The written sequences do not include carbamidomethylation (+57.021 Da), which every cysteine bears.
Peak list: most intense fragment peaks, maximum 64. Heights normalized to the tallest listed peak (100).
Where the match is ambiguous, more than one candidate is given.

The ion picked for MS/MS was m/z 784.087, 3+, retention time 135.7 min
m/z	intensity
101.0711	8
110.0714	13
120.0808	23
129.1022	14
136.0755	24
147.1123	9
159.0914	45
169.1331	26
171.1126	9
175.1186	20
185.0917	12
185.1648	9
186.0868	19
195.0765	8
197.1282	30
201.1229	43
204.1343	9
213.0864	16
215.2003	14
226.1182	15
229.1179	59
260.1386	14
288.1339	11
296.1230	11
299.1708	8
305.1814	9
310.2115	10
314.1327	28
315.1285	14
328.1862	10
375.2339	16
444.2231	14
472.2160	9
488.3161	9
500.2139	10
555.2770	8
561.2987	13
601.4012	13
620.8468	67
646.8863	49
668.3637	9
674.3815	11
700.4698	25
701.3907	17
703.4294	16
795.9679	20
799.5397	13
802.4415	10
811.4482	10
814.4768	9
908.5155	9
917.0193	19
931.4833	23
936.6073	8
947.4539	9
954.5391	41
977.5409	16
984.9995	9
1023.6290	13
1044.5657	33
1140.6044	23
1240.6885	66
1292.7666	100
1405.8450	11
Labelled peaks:
101.0711,imm. Q
110.0714,imm. H
159.0914,imm. W
175.1186,y1
213.0864,b2-H2O
299.1708,int(GQL)
314.1327,b3-H2O
375.2339,y3
488.3161,y4
500.2139,b4-H2O
601.4012,y5
646.8863,y12++
700.4698,y6
703.4294,y13++
795.9679,y15++
799.5397,y7
917.0193,y18++
1023.6290,y9
1292.7666,y12
1405.8450,y13
Potential peptides:
* ETTWGGQGQLPTASHVVLILSR (prob. 0.99)
Elemental formula: C104H168N30O32 | Monoisotopic mass: 2349.2441 Da | Intensity explained: 36% | Backbone bonds with an ion: 11 of 21 | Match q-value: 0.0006 | Precursor neutral mass: 2349.239 Da | Residues the ladder does not order: E1-W4, G5-Q7, G8-Q9, P11-A13, S14-H15, L20-S21

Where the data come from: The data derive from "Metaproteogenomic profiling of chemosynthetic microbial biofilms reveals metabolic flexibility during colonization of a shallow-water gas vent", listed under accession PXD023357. Metaproteogenomic study of filamentous chemosynthetic microbial biofilms at a shallow-water CO2/H2S gas vent, comparing a young biofilm (grown 4 days on glass slides) with an established filament community on rocks. One sample of each stage was analysed by label-free metaproteomics, with metagenomes used for protein identification. Sample details: organism: microbial mat metagenome (Epsilon- and Gammaproteobacteria); material: filamentous microbial biofilm; setting: shallow-water marine gas vent, about 3 m depth; extract: total protein, Laemmli buffer and urea, in-gel trypsin digest; method: label-free nanoLC-MS/MS, C18, Q Exactive HF, data-dependent acquisition. The peptides come from proteins digested with trypsin.